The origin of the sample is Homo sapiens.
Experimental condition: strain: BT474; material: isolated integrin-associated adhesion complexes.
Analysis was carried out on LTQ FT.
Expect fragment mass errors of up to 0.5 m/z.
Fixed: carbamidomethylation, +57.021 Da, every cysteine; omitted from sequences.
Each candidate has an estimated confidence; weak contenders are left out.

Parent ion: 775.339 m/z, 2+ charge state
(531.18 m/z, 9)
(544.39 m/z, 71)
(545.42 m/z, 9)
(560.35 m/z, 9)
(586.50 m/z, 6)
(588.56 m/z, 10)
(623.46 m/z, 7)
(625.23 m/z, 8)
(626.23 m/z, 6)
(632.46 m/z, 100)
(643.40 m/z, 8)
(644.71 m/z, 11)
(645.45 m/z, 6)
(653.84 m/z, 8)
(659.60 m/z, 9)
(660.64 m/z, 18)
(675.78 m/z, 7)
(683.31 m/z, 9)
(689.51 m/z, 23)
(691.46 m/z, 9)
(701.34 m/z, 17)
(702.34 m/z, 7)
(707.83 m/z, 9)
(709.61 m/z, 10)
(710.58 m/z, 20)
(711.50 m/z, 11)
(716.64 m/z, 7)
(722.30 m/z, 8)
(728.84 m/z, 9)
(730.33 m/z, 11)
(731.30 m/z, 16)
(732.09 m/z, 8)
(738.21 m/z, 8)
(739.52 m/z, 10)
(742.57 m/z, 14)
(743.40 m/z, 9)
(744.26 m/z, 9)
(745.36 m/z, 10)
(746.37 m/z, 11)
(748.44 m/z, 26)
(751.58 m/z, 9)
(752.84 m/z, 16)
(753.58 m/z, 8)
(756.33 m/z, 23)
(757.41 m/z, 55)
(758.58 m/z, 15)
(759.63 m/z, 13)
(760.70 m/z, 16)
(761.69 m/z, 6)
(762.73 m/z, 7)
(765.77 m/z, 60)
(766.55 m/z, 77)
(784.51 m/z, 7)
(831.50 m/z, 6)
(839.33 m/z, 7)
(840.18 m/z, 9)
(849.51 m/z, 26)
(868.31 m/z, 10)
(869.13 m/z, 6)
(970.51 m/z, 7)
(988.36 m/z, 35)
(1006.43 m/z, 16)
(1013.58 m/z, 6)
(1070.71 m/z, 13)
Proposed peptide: GDGGP[+15.9949]PGM[+15.9949]TGFP[+15.9949]GAAGR [0.45]; alternatively GDGGPP[+15.9949]GM[+15.9949]TGFP[+15.9949]GAAGR [0.45]; alternatively GDGGP[+15.9949]P[+15.9949]GMTGFP[+15.9949]GAAGR [0.10]
The doubt is over which residue is modified.
Source protein: Collagen alpha-2(I) chain (COL1A2, P08123) | Residues: 778-794 | Observed mass: 1548.663 Da
Fragment assignments under the best match: 544.39 y6; 691.46 y7; 748.44 y8; 849.51 y9; 632.46 y13²⁺; 689.51 y15²⁺; 701.34 b8; 1006.43 b11; 683.31 b8-H2O; 988.36 b11-H2O; 766.55 precursor-H2O²⁺; 545.42 y6 13C; 702.34 b8 13C